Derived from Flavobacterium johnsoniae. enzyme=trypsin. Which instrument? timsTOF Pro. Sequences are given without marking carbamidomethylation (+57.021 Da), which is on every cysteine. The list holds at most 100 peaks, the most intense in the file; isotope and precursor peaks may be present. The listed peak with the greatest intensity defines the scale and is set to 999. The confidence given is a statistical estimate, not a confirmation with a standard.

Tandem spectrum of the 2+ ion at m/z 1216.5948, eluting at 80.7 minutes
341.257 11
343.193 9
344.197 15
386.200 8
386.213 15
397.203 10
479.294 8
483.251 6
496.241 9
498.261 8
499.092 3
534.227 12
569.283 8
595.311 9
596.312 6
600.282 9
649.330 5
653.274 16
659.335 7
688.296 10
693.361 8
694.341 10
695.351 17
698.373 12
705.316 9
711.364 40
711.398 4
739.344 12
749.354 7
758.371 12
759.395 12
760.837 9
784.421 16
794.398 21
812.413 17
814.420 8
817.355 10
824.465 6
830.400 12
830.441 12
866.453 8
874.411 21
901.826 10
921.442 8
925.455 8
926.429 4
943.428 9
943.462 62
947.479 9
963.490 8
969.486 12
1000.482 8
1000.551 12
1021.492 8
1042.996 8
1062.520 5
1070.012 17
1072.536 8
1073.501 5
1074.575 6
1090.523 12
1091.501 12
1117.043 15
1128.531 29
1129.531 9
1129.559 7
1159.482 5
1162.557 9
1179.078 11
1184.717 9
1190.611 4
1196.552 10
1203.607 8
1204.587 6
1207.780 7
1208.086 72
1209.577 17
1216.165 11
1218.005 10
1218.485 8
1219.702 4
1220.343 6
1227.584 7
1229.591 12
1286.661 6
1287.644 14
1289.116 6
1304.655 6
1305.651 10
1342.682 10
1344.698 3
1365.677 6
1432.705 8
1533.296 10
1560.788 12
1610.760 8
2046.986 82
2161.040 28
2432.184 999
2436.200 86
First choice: SIANPDITMFLTGAGANYVSDFK (90%)
PTMs: none; Elemental formula: C109H166N26O35S; Monoisotopic mass: 2431.1730 Da; Precursor mass error: +0.9 ppm; Explained intensity: 69%; Bond coverage: 14 of 22; Organism: Flavobacterium johnsoniae; Order not fixed by the main ion series: S1-A3, D6-I7, G13-A14, G15-A16, S20-K23
Peaks accounted for: y4 = 496.241 | y5 = 595.311 | y6 = 758.371 | y9 = 1000.482 | y11 = 1128.531 | y12 = 1229.591 | y13 = 1342.682 | y19 = 2046.986 | y20 = 2161.040 | b4 = 386.200 | b5 = 483.251 | b7 = 711.364 | b8 = 812.413 | b9 = 943.462 | b10 = 1090.523 | b11 = 1203.607 | b12 = 1304.655 | b14 = 1432.705 | b16 = 1560.788 | b7-H2O = 693.361 | b7-NH3 = 694.341 | b8-H2O = 794.398 | b9-H2O = 925.455 | b9-NH3 = 926.429 | b10-NH3 = 1073.501 | b12-H2O = 1286.661 | b12-NH3 = 1287.644 | a8 = 784.421 | precursor-NH3++ = 1208.086 | precursor = 2432.184 | y5 iso1 = 596.312 | y11 iso1 = 1129.531